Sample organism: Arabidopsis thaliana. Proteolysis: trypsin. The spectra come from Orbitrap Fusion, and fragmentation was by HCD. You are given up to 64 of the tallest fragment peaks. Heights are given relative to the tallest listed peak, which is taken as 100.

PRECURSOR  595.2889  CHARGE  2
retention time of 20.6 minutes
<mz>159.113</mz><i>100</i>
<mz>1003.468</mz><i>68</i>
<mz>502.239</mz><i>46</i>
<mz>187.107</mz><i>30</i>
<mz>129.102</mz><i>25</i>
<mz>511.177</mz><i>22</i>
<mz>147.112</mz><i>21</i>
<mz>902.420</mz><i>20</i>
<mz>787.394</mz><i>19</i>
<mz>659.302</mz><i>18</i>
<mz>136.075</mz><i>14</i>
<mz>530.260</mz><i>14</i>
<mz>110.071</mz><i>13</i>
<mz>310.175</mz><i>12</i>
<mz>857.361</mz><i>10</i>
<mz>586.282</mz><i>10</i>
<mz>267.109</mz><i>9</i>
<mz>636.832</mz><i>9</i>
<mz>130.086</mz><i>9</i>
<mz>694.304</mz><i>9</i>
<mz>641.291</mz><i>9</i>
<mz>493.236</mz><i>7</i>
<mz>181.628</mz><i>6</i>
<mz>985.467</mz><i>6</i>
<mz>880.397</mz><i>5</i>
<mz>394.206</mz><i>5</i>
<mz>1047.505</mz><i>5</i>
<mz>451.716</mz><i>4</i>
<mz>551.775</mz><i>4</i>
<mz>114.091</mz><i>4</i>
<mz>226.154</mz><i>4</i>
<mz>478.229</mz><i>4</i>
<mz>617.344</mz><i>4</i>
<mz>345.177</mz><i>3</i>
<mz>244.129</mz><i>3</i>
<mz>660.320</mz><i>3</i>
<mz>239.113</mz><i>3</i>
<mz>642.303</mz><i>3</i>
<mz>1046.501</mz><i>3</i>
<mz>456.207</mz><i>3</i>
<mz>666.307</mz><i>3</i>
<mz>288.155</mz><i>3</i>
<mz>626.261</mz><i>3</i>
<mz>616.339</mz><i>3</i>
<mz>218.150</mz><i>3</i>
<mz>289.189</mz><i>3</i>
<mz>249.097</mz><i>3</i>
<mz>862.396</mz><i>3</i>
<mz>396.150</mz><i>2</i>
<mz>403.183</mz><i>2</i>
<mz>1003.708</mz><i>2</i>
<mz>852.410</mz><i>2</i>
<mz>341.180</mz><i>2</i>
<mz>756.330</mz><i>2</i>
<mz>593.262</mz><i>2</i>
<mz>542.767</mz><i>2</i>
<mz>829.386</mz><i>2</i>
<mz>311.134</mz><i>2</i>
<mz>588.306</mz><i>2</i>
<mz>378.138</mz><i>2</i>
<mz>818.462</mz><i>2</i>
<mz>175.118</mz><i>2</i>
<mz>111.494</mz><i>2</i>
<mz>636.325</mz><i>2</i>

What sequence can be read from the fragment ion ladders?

The neutral mass is 1188.563 Da for the 2+ precursor at m/z 595.2889.

The y series goes from the C-terminus, and its starting value is water plus a proton (19.018):
y1 147.112: +128.094 = K
y2 310.175: +163.063 = Y
y4 530.260: +220.085 = a gap consistent with G + Y
y5 659.302: +129.042 = E
y6 787.394: +128.092 = K
y7 902.420: +115.026 = D
y8 1003.468: +101.048 = T
The whole peptide (MH+) lies 186.10 above the last y ion, matching a gap consistent with S + V

b series | from N-terminus | start H+ (1.007):
b2 187.107: +186.100 = a gap consistent with S + V
b3 288.155: +101.048 = T
b4 403.183: +115.028 = D
b6 660.320: +257.137 = a gap consistent with E + K, or R + T
b8 880.397: +220.077 = a gap consistent with G + Y
MH+ minus water minus the last b ion: 291.16 = a gap consistent with K + Y

So far the sequence reads [gap 186.100]TDKE[gap 220.077]YK, with masses in place of the unread parts.

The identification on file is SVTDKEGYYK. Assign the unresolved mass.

Gap 186.100 -> SV (186.100)
Gap 220.077 -> GY (220.085)
Calculated mass 1188.566 Da; observed 1188.563 Da.

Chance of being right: 99%
Fragment matches:
a2: 159.113
y8: 1003.468
y8++: 502.239
b2: 187.107
y1-H2O: 129.102
y1: 147.112
y7: 902.420
y6: 787.394
y5: 659.302
immonium Y: 136.075
y4: 530.260
y2: 310.175
precursor-H2O++: 586.282
y1-NH3: 130.086
y5-H2O: 641.291
y8-H2O++: 493.236
y8-H2O: 985.467
b8: 880.397
y6++: 394.206
y7++: 451.716
y9++: 551.775
internal KEGY: 478.229
internal TDK: 345.177
internal DK: 244.129
b6: 660.320
b6-H2O: 642.303
y3-NH3: 456.207
b3: 288.155
b8-H2O: 862.396
b4: 403.183
a8: 852.410
y9-H2O++: 542.767